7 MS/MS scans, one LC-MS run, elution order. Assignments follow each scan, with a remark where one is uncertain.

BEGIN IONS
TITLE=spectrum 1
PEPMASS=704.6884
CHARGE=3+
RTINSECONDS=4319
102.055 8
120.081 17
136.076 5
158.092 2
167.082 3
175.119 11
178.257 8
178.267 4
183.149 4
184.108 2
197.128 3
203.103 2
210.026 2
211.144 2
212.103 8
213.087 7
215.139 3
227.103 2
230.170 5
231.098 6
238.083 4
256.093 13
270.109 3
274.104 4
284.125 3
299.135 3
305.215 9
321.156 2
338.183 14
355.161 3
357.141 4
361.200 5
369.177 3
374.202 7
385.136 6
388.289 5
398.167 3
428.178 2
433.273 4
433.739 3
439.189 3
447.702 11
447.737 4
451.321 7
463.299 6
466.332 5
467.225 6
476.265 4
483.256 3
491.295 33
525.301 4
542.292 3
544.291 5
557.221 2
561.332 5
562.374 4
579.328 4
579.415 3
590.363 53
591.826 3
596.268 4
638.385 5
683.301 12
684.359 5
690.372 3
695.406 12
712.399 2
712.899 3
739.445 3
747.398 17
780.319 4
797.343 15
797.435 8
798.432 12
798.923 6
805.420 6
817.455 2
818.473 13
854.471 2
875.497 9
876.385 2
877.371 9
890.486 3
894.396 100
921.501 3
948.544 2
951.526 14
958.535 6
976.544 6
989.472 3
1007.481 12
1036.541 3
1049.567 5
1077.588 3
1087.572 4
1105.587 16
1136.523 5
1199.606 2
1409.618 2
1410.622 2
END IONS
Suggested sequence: [+304.2071]-WVLN[+0.9840]GTELPNSEEYR (confidence 99%)
Measured neutral mass: 2111.043 Da
Peak labels: 894.396 -> y7, 590.363 -> b2, 491.295 -> b1, 1105.587 -> b7, 797.343 -> y6, 338.183 -> y2, 256.093 -> int(N[+0.9840]GT-18), 818.473 -> b4, 683.301 -> y5, 1007.481 -> y8, 175.119 -> y1, 447.702 -> y7(2+), 877.371 -> y7-17, 305.215 -> cleaved tag, 875.497 -> b5, 102.055 -> imm(E), 212.103 -> int(PN), 213.087 -> int(TE-18), 467.225 -> y3, 958.535 -> b6-18, 976.544 -> b6, 463.299 -> a1, 231.098 -> int(TE), 136.076 -> imm(Y), 1136.523 -> y9, 780.319 -> y6-17, 562.374 -> a2, 183.149 -> int(LP-28), 274.104 -> int(N[+0.9840]GT), 596.268 -> y4, 1087.572 -> b7-18, 439.189 -> y7-17(2+), 299.135 -> int(PNS), 989.472 -> y8-18, 1077.588 -> a7, 321.156 -> y2-17, 557.221 -> int(PNSEE), 876.385 -> y7-18, 158.092 -> y1-17, 428.178 -> int(PNSE), 203.103 -> int(TE-28), 1410.622 -> y12+i, 1409.618 -> y12, 211.144 -> int(LP), 948.544 -> a6, 184.108 -> int(PN-28)

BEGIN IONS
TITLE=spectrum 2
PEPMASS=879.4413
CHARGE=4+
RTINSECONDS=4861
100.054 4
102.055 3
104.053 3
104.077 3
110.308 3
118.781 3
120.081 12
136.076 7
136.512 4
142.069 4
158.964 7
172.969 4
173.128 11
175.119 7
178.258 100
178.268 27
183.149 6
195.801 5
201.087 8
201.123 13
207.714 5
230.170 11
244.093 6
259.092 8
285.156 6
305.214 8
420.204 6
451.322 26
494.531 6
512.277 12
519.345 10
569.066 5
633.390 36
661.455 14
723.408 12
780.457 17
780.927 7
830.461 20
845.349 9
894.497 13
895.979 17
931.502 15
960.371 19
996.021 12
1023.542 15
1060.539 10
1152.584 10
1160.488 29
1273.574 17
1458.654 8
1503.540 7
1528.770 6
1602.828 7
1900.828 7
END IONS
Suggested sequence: [+304.2071]-TLNFNEEGDAEEAMVDNW[+31.9898]RPAQPLK[+304.2071] (confidence 80%)
Measured neutral mass: 3513.736 Da
Peak labels: 633.390 -> b3, 451.322 -> y1, 830.461 -> y11(2+), 895.979 -> y12(2+), 780.457 -> b4, 1023.542 -> b6, 931.502 -> y13(2+), 661.455 -> y3, 894.497 -> b5, 723.408 -> y9(2+), 996.021 -> y14(2+), 120.081 -> imm(F), 1060.539 -> y15(2+), 1152.584 -> b7, 519.345 -> b2, 305.214 -> cleaved tag, 780.927 -> y10(2+), 244.093 -> int(GDA), 104.053 -> imm(M), 102.055 -> imm(E)

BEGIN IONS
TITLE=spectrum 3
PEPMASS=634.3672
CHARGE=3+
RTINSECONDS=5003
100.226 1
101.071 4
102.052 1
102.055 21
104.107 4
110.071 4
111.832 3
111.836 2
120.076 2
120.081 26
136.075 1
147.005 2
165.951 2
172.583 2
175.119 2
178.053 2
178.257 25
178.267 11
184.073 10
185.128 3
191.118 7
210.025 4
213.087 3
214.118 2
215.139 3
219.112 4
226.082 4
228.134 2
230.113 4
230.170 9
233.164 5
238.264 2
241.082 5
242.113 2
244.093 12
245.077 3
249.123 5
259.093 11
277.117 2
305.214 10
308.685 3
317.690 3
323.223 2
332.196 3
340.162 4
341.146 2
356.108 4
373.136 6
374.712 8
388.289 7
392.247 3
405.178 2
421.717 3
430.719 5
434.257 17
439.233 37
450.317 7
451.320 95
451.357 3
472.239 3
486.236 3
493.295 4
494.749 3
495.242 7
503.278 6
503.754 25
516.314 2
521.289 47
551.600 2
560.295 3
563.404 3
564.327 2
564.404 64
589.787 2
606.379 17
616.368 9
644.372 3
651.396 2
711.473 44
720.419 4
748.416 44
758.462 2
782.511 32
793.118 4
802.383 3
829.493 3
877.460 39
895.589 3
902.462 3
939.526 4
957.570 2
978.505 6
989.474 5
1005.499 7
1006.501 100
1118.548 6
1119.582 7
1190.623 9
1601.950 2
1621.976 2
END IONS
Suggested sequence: [+304.2071]-ESLNEEIAFLK[+304.2071] (confidence 99%)
Measured neutral mass: 1900.080 Da
Cleavage: one end was not made by the enzyme
Peak labels: 1006.501 -> b6, 451.320 -> y1, 564.404 -> y2, 521.289 -> b2, 748.416 -> b4, 711.473 -> y3, 877.460 -> b5, 782.511 -> y4, 120.081 -> imm(F), 102.055 -> imm(E), 606.379 -> a3, 434.257 -> b1, 244.093 -> int(NE), 259.093 -> int(EE), 305.214 -> cleaved tag, 616.368 -> b3-18, 1190.623 -> b8, 1119.582 -> b7, 191.118 -> int(AF-28), 373.136 -> int(NEE), 978.505 -> a6, 503.278 -> b2-18, 989.474 -> b6-17, 241.082 -> int(EE-18), 219.112 -> int(AF), 493.295 -> a2, 226.082 -> int(NE-18), 720.419 -> a4, 185.128 -> int(IA), 895.589 -> y5, 332.196 -> int(IAF), 228.134 -> int(LN)

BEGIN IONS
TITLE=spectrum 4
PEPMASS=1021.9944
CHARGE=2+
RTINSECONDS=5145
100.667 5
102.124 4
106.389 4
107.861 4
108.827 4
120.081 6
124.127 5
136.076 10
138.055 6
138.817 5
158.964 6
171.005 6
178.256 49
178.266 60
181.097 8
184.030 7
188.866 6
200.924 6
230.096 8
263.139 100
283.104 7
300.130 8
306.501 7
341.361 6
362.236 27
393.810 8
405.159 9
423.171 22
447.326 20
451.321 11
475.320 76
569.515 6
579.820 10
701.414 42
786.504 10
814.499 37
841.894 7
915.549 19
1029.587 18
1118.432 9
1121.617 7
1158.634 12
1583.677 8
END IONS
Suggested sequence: [+304.2071]-GLPELTNENGQYC[+57.0215]PF (confidence 99%)
Measured neutral mass: 2041.974 Da
Cleavage: one end was not made by the enzyme
Peak labels: 263.139 -> y2, 475.320 -> b2, 701.414 -> b4, 814.499 -> b5, 362.236 -> b1, 423.171 -> y3, 447.326 -> a2, 915.549 -> b6, 1029.587 -> b7, 1158.634 -> b8, 786.504 -> a5, 136.076 -> imm(Y), 405.159 -> y3-18, 300.130 -> int(NGQ), 120.081 -> imm(F)

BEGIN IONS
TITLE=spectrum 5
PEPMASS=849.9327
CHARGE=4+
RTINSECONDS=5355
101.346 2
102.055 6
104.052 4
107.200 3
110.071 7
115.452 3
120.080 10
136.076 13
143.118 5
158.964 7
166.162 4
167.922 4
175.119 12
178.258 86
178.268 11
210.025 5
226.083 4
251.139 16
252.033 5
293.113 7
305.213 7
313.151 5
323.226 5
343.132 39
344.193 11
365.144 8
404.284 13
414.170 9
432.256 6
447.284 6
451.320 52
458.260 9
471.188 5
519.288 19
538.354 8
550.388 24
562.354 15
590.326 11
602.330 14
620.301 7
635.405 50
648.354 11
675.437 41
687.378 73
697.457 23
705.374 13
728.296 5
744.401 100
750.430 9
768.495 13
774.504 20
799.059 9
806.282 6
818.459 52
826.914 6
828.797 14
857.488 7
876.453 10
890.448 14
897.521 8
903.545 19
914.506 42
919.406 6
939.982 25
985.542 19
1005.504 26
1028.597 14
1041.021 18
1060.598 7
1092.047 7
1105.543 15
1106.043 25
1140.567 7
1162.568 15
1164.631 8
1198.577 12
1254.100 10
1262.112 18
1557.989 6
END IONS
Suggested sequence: [+304.2071]-VTGLVEGNEYEFHVM[+15.9949]AENAAGIGPASGISR at M+1 (confidence 95%)
Measured neutral mass: 3395.702 Da (M+1 peak)
Peak labels: 744.401 -> y8, 687.378 -> y7, 914.506 -> y10, 675.437 -> b4, 939.982 -> b14(2+), 774.504 -> b5, 519.288 -> y5, 985.542 -> y11, 903.545 -> b6, 562.354 -> b3, 890.448 -> b13(2+), 404.284 -> b1, 136.076 -> imm(Y), 175.119 -> y1, 590.326 -> y6, 344.193 -> y7(2+), 120.080 -> imm(F), 857.488 -> y9, 305.213 -> cleaved tag, 110.071 -> imm(H), 432.256 -> y4, 102.055 -> imm(E), 313.151 -> int(GPAS), 104.052 -> imm(M)

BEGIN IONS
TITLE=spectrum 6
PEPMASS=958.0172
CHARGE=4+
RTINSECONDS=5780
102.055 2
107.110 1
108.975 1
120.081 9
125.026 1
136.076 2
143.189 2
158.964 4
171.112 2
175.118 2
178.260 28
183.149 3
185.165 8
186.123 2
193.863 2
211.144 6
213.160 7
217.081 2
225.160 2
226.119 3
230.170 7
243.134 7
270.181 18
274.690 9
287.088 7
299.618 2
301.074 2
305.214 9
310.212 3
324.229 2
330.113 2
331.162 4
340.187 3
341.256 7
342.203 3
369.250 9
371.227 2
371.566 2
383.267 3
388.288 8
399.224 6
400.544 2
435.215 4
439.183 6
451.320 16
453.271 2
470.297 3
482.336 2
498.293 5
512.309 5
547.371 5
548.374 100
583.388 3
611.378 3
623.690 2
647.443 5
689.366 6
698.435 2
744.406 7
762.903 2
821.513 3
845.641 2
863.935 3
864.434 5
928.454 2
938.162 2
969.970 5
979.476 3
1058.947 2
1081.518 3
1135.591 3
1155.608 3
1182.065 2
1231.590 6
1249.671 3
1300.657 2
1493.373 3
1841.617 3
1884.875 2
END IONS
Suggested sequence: VIGVLEPLPPEDYTK[+304.2071]LEFSDETFGSNVPK[+304.2071] (confidence 90%)
Measured neutral mass: 3828.040 Da
Peak labels: 548.374 -> y2, 270.181 -> b3, 451.320 -> y1, 274.690 -> y2(2+), 305.214 -> cleaved tag, 369.250 -> b4, 120.081 -> imm(F), 185.165 -> a2, 213.160 -> b2, 341.256 -> a4, 243.134 -> int(LE), 439.183 -> int(PPED), 399.224 -> int(GVLE), 211.144 -> int(PL), 647.443 -> y3, 183.149 -> int(PL-28), 611.378 -> b6, 821.513 -> b8, 383.267 -> int(IGVL), 340.187 -> int(LEP), 342.203 -> int(VLE), 482.336 -> b5, 453.271 -> y6(2+), 102.055 -> imm(E), 136.076 -> imm(Y), 171.112 -> int(IG)

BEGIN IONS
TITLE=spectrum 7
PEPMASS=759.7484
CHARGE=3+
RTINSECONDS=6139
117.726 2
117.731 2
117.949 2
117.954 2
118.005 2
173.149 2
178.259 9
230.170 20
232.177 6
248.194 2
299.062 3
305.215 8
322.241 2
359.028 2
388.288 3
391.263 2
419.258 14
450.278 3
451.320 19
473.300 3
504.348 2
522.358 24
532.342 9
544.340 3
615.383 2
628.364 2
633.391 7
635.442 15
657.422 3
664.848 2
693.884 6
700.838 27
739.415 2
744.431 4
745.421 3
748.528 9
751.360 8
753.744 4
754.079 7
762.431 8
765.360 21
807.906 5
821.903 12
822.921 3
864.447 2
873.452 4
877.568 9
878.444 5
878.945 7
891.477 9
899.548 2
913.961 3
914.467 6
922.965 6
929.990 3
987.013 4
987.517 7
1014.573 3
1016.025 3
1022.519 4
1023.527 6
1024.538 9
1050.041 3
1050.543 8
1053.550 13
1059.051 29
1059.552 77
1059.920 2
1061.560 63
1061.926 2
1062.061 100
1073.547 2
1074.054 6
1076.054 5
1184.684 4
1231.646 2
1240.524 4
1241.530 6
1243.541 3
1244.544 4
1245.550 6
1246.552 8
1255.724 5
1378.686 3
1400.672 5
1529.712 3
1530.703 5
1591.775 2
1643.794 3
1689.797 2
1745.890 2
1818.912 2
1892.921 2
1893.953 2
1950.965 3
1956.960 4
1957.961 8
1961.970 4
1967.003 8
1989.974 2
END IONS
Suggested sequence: [+304.2071]-NLTEEMAGLDEIIAK[+304.2071] + a sodium ion in place of a proton (+21.982 Da) (site open) (confidence 90%)
Measured neutral mass: 2276.223 Da
Peak labels: 522.358 -> y2, 451.320 -> y1, 635.442 -> y3, 419.258 -> b1, 891.477 -> b5, 877.568 -> y5, 532.342 -> b2, 748.528 -> y4, 305.215 -> cleaved tag, 762.431 -> b4, 754.079 -> precursor-17(3+), 633.391 -> b3, 693.884 -> y10(2+), 1400.672 -> b10, 1255.724 -> y9, 1530.703 -> b11+i, 1184.684 -> y8, 1022.519 -> b6, 873.452 -> y13(2+), 753.744 -> precursor-18(3+), 1014.573 -> y6, 1529.712 -> b11, 822.921 -> y12(2+), 929.990 -> y14(2+), 1745.890 -> y13, 504.348 -> a2, 864.447 -> y13-18(2+), 391.263 -> a1, 615.383 -> b3-18, 628.364 -> y9(2+)

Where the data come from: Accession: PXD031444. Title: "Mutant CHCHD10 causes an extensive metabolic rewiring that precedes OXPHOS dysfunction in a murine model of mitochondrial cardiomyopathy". Source species: Mus musculus. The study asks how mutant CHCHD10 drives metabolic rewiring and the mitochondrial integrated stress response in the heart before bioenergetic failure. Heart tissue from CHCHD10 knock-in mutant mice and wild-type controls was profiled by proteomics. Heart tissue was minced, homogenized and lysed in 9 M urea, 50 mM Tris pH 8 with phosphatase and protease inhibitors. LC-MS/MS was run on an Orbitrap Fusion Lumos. Conditions of this sample: material: heart. Protease for the digest: trypsin. Note that the data were acquired on Orbitrap Fusion Lumos with HCD fragmentation.